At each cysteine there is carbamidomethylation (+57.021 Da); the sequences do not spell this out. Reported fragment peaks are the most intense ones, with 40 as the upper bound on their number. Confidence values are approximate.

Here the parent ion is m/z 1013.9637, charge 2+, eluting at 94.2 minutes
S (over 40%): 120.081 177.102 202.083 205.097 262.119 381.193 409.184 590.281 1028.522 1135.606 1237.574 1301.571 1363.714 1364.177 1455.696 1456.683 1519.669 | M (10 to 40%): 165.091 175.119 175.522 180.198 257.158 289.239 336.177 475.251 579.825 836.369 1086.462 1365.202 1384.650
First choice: GFGFVAFSQSYM(ox)VDEAQK
ID confidence: 99%
Close rivals: n/a
Modified residues: oxidation on M12 | Precursor error: -0.7 ppm | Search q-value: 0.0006 | Order not shown by the fragments: G1-F2, A6-F7, S8-Q9, S10-Y11, M12-V13, E15-K18
Peak assignments: 475.251: y4, 590.281: y5, 836.369: y7, 1086.462: y9, 1301.571: y11, 1519.669: y13, 205.097: b2, 262.119: b3, 409.184: b4, 257.158: y2-H2O, 1237.574: y11-CH4SO, 177.102: a2, 381.193: a4, 120.081: F immonium

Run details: The proteins had been digested by trypsin. For these measurements the instrument was Q Exactive HF.